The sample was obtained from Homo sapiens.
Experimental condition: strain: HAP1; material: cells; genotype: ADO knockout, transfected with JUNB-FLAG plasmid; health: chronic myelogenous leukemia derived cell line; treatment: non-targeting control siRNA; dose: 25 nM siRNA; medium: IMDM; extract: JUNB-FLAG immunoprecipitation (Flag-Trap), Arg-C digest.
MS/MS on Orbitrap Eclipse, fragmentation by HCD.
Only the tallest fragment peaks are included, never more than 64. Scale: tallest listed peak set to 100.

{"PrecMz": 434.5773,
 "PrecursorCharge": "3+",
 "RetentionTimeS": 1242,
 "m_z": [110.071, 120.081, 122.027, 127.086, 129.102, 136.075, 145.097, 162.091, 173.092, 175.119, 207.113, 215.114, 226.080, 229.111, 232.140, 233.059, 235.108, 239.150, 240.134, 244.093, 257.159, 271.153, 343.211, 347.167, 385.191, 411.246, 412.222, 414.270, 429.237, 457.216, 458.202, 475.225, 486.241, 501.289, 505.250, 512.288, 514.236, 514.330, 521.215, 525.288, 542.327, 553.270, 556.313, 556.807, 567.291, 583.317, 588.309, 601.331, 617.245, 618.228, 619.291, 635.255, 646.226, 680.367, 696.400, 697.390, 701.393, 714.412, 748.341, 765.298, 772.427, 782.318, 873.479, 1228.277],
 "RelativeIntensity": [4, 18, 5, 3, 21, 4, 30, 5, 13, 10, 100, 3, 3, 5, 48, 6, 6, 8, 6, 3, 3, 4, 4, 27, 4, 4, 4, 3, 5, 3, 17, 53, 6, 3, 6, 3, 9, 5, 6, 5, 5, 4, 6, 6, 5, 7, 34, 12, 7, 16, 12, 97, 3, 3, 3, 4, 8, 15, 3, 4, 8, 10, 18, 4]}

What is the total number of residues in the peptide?
Its length is 12 residues.

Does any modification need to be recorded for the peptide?
No, nothing to report.

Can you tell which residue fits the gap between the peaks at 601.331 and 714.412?
Here the gap is 113.081, a match for leucine or isoleucine (L/I) with its residue mass of 113.084.

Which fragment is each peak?
y1 (175.119), y2 (232.140), y3 (347.167), y4 (475.225), y5 (588.309), y6 (701.393), y7 (772.427), y8 (873.479), y9++ (501.289), b2 (173.092), b6 (601.331), b7 (714.412), y2-NH3 (215.114), y4-H2O (457.216), y4-NH3 (458.202), y4-H2O++ (229.111), y10-H2O++ (556.313), y10-NH3++ (556.807), b4-NH3 (412.222), b6-H2O (583.317), b7-H2O (696.400), b7-NH3 (697.390), a2 (145.097), internal QD (244.093), internal QK (257.159), internal KTAL (414.270)

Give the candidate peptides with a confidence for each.
1. TAQKTALLQDGR | 0.99